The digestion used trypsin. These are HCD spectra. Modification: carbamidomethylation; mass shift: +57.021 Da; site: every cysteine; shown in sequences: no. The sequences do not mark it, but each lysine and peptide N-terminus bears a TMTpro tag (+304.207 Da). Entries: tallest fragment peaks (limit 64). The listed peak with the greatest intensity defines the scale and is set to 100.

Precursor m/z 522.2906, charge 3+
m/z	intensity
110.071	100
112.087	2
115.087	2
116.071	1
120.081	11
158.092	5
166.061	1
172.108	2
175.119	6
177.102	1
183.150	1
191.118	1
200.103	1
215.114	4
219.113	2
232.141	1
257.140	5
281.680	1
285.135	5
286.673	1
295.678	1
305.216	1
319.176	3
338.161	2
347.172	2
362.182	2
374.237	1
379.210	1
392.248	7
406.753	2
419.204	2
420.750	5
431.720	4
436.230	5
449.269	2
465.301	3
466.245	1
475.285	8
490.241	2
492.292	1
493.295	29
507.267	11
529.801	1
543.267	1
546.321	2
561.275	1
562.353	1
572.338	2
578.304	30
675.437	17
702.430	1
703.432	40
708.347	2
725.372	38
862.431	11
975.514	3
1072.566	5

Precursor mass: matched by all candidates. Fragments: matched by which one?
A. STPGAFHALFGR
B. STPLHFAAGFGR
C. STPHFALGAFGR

Option B. The b and y ion matches total 8 for A, 16 for B and 9 for C.

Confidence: 0.99
Peak labels: 175.119 y1 +R, 232.141 y2 +G, 379.210 y3 +F, 436.230 y4 +G, 507.267 y5 +A, 578.304 y6 +A, 725.372 y7 +F, 862.431 y8 +H, 431.720 y8 2+, 975.514 y9 +L, 1072.566 y10 +P, 392.248 b1 +S, 493.295 b2 +T, 703.432 b4 +PL, 420.750 b5 2+ +H, 529.801 b7 2+ +FA, 158.092 y1-NH3, 215.114 y2-NH3, 362.182 y3-NH3, 419.204 y4-NH3, 490.241 y5-NH3, 561.275 y6-NH3, 708.347 y7-NH3, 475.285 b2-H2O, 572.338 b3-H2O, 465.301 a2, 562.353 a3, 675.437 a4, 191.118 int FA-CO, 200.103 int AAG, 219.113 int FA, 257.140 int HF-CO, 285.135 int HF, 347.172 int FAAG, 110.071 H immonium, 112.087 R-NH3 immonium, 120.081 F immonium, 305.216 whole tag